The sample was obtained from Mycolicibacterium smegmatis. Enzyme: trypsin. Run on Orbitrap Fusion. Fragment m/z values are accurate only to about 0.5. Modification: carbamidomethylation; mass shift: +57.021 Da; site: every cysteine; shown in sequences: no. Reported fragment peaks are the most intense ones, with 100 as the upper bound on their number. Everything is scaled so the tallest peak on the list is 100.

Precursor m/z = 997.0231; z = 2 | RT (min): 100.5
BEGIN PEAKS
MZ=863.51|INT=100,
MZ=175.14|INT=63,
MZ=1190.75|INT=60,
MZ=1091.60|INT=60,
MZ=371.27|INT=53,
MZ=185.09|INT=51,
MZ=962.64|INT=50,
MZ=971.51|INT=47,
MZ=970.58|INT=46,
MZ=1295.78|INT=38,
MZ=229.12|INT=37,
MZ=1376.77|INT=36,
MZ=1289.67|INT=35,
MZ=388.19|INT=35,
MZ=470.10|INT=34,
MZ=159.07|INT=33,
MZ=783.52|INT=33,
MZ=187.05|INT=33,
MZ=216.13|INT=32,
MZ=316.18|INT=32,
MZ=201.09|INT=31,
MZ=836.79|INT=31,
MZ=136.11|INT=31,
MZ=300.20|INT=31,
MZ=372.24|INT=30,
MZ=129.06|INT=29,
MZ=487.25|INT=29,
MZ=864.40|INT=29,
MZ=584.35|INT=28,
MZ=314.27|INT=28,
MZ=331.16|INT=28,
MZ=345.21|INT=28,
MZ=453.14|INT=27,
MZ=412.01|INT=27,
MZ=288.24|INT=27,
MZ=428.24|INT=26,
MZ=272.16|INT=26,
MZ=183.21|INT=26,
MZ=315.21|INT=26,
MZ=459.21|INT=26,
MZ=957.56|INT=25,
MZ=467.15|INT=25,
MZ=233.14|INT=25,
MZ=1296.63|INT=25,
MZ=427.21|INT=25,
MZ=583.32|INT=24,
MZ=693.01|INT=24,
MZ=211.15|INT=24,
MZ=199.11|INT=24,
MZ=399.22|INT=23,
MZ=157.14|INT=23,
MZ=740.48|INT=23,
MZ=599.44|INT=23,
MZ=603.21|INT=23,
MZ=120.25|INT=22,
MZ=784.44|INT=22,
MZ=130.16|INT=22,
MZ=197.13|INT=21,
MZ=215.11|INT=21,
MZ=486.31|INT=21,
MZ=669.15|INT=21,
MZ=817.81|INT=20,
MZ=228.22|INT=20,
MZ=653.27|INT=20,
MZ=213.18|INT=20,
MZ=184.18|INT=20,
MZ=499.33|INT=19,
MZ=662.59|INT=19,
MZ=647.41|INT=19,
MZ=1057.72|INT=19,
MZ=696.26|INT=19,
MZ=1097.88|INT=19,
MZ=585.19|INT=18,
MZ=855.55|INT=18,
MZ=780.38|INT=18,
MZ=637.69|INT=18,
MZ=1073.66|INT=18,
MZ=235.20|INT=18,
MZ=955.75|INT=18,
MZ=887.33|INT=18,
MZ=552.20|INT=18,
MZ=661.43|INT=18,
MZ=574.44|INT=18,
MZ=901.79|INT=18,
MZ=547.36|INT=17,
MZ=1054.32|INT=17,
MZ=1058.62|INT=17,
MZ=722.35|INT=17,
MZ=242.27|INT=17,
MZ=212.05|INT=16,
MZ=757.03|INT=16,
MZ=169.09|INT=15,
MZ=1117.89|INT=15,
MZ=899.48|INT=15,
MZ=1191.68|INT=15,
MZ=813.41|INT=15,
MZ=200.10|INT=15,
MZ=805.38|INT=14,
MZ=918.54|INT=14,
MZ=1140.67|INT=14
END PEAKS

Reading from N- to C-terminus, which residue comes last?
Arginine (R)

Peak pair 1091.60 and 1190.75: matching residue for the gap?
A gap of 99.15 fits valine (V), residue mass 99.07.

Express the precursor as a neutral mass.
Computed: 1992.032 Da. Method: (m/z − 1.00728) × 2.

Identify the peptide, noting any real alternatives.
{"AINNGFSVVEVPITFTER": 0.99}

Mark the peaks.
y1: 175.14
y4: 552.20
y5: 653.27
y7: 863.51
y8: 962.64
y9: 1091.60
y10: 1190.75
y11: 1289.67
y12: 1376.77
b2: 185.09
b5: 470.10
b5-NH3: 453.14
b6-H2O: 599.44
a2 or y1-H2O: 157.14
immonium F: 120.25
y7 isotope: 864.40
y10 isotope: 1191.68

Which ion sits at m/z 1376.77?
The m/z 1376.77 peak is y12, meaning the last 12 residues (SVVEVPITFTER), charge 1+.

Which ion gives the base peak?
At m/z 863.51: y7, corresponding to the last 7 residues (PITFTER), charge 1+.

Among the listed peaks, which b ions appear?
b2 and b5.

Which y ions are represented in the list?
y1, y4, y5, y7, y8, y9, y10, y11 and y12.